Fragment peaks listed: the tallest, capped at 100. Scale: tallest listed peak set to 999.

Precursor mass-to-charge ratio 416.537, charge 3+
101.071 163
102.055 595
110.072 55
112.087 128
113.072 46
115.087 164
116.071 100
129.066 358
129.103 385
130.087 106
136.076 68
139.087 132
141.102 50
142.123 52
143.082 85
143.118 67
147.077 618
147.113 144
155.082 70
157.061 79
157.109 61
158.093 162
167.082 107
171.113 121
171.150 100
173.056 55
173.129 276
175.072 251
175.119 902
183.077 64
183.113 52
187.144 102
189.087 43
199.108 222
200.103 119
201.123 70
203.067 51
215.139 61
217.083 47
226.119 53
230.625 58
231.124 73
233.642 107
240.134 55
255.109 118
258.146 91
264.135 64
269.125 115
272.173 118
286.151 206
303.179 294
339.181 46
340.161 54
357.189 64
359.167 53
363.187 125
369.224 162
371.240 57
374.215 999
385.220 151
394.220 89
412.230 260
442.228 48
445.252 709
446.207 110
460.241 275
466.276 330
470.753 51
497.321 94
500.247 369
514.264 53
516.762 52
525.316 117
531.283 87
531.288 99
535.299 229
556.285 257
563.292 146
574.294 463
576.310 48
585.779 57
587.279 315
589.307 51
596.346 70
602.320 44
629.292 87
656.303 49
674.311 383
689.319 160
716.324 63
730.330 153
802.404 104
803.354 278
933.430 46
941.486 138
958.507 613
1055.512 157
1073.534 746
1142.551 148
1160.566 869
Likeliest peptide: SSDRLDEAAQR
Reliability: confident
Modifications: none | Share of listed intensity explained: 59% | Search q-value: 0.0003 | Protein match: Pre-mRNA-splicing factor SYF1 (XAB2, Q9HCS7) | Location: 189-199 | Species: Homo sapiens | Neutral mass: 1246.589 Da
Fragment matches:
ion	m/z
immonium Q	101.071
immonium E	102.055
immonium R-NH3	112.087
int(AA-CO)	115.087
int(AA)	143.082
a2	147.077
b2-H2O	157.061
y1-H2O	157.109
y1-NH3	158.093
b2	175.072
y1	175.119
int(AQ)	200.103
int(SD)	203.067
y2-NH3	286.151
y2	303.179
y3-NH3	357.189
int(SDR)	359.167
y3	374.215
int(DRL)	385.220
y4	445.252
y8-H2O(2+)	470.753
int(DRLD)	500.247
int(RLDE)	514.264
y5-H2O	556.285
y5	574.294
b6-H2O	656.303
b6	674.311
y6	689.319
y7	802.404
b7	803.354
y8-NH3	941.486
y8	958.507
y9	1073.534
y10-H2O	1142.551
y10	1160.566

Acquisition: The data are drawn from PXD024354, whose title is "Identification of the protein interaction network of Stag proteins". Taxonomy: Homo sapiens. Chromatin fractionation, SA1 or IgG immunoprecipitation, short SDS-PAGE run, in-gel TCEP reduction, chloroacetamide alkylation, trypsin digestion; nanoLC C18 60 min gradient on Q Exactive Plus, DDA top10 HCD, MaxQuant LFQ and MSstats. Experimental condition: strain: HCT116 RAD21-mAID-mClover OsTIR1; material: chromatin-bound protein immunoprecipitate. The peptides result from digestion with trypsin. Note that fragments of known charge are reported as if singly charged.